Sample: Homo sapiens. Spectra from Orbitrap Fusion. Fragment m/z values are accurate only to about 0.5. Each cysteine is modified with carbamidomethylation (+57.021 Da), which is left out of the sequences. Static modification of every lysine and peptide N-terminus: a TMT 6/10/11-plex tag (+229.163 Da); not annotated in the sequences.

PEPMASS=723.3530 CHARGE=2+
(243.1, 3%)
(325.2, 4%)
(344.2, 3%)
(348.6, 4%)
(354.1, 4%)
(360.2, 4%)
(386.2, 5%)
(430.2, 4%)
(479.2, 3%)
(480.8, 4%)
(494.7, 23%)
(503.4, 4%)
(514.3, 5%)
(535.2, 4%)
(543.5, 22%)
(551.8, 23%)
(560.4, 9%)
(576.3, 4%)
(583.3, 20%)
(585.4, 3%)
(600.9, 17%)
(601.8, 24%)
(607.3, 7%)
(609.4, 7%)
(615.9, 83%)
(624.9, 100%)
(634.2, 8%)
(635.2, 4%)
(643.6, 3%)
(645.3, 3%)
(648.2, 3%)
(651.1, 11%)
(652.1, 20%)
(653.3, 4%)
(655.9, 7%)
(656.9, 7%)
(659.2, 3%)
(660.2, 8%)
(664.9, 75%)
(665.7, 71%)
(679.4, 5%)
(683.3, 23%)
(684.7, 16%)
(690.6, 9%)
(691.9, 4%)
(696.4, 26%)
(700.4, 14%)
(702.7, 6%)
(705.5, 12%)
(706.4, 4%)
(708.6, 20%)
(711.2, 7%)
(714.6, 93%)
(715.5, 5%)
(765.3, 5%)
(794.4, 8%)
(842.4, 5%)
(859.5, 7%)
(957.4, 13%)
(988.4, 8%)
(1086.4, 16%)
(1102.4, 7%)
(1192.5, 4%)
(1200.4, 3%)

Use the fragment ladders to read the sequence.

The precursor has m/z 723.3530 and charge 2+, which gives a neutral mass of 1444.691 Da.

Series: y; read from: C-terminus; start: water plus a proton (19.018):
y(n) 360.2: +341.2 = a gap of unknown composition
y(n) 652.1: +291.9 = a gap, perhaps E + Y
y(n) 765.3: +113.2 = L/I
MH+ minus the last y ion: 680.4 = a gap of unknown composition

b ladder, starting at 1.007 for a proton, read from the N-terminus:
b1 386.2: +385.2 = R with the terminal +229.16
b2 514.3: +128.1 = Q
b(n) 794.4: +280.1 = a gap of unknown composition
b(n) 957.4: +163.0 = Y
b(n) 1086.4: +129.0 = E
b(n) 1200.4: +114.0 = N
MH+ - H2O - last b ion: 227.3 = a gap, perhaps A + R, or L/I + N, or Q + V

Given the precursor mass, the b ion at 514.3 and the y ion at 765.3 break bonds that are 167.1 apart: a gap of unknown composition

Together the steps give RQ<167.1>LYEN<227.3>, with each open stretch written as its mass. Any L could be I.

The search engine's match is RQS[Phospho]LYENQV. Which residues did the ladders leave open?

167.1 = S[Phospho] (calculated 166.998)
227.3 = QV (calculated 227.127)
The peptide's calculated mass is 1444.691 Da.

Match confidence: confident
Ions assigned: b4-H3PO4^2 at 348.6, y3 at 360.2, b1 at 386.2, b5-H3PO4^2 at 430.2, b6-H3PO4^2 at 494.7, b2 at 514.3, b7-H3PO4^2 at 551.8, b3-H3PO4 at 583.3, b7^2 at 600.9, b8-H3PO4^2 at 615.9, y5-H2O at 634.2, y5 at 652.1, b8^2 at 664.9, b4-H3PO4 at 696.4, parent-H2O^2 at 714.6, y6 at 765.3, b4 at 794.4, b5-H3PO4 at 859.5, b5 at 957.4, b6-H3PO4 at 988.4, b6 at 1086.4, b7-H3PO4 at 1102.4, b7 at 1200.4